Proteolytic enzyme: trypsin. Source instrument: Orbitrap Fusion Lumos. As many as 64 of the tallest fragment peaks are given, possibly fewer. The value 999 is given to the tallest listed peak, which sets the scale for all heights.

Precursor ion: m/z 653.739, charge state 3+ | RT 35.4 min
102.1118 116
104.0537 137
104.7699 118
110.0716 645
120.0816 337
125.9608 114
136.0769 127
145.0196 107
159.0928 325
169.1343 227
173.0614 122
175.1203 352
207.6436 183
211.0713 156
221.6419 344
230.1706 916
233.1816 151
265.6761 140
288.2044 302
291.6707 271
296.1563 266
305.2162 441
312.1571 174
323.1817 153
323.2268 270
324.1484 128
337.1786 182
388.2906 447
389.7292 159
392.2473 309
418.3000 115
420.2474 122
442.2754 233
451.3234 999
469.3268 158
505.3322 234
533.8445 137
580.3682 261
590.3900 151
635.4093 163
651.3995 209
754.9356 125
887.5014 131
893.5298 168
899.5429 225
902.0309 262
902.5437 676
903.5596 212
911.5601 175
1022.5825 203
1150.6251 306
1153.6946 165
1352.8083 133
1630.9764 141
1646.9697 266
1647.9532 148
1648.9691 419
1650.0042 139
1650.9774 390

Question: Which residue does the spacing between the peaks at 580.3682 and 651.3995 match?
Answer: The gap equals 71.0313 and corresponds to alanine (A), which has a residue mass of 71.0371.

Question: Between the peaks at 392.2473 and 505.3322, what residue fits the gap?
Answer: The gap is 113.0849, which matches leucine or isoleucine (L/I), residue mass 113.0841.

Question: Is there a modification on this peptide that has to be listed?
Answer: Yes, this peptide has a TMTpro tag on the N-terminus, a TMTpro tag on K3 and a TMTpro tag on K9.

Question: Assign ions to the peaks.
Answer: y1 (451.3234), y2 (580.3682), y3 (651.3995), y5 (893.5298), y6 (1022.5825), b1 (392.2473), b2 (505.3322), b3^2 (469.3268), b4^2 (533.8445), b5^2 (590.3900), b8^2 (754.9356), whole tag (305.2162)

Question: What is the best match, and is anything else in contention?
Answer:
#1 (tmtpro)-SLK(tmtpro)ELEAEK(tmtpro) [very strong, 99%]

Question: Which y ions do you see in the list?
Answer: y1, y2, y3, y5 and y6.

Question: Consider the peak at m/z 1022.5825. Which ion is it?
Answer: Assignment for m/z 1022.5825: y6, i.e. the last 6 residues (ELEAEK), charge 1+.

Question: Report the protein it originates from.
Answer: HEAT repeat-containing protein 5B (Heatr5b, Q8C547), residues 588 to 596.

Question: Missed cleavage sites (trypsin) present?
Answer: 1; cleavage was missed after K3.